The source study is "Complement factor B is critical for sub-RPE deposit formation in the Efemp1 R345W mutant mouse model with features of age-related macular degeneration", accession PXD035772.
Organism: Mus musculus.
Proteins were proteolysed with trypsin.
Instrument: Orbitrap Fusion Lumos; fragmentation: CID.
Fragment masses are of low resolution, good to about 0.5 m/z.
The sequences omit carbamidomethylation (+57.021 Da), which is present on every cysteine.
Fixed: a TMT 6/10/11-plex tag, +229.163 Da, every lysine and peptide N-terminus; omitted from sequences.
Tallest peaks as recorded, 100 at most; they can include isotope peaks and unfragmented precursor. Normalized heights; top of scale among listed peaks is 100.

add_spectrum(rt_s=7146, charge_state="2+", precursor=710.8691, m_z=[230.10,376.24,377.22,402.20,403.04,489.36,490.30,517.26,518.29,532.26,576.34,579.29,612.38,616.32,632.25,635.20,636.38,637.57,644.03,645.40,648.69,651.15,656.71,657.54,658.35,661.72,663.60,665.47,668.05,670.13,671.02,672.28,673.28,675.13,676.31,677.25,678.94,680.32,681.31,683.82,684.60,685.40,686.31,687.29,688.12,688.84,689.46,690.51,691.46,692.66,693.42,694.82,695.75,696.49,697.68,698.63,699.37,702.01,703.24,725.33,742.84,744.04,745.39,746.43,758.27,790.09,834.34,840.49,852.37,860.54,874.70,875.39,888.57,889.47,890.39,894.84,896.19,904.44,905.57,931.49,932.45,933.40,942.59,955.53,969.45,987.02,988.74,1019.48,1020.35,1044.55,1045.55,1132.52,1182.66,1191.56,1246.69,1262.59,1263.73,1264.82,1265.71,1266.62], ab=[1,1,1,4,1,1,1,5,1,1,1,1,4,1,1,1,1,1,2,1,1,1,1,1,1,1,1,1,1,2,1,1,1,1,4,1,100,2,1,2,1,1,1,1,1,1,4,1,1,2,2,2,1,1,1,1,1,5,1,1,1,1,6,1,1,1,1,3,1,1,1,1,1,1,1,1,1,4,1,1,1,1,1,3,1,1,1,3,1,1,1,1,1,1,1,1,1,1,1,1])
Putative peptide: M(ox)LADLDDLNR
Confidence: 90%
Matched intensity: 16%
Bond coverage: 3 of 9
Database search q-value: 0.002
Observed mass: 1419.724 Da
Stretches of unproven order: M1-D4, L5-D6, L8-R10
Peak assignments: [(402.20, "y3"), (403.04, "y3 13C"), (517.26, "y4"), (518.29, "y4 13C"), (676.31, "b4"), (677.25, "b4 13C"), (702.01, "precursor-18^2+"), (745.39, "y6"), (746.43, "y6 13C"), (904.44, "b6"), (905.57, "b6 13C"), (1019.48, "b7"), (1020.35, "b7 13C")]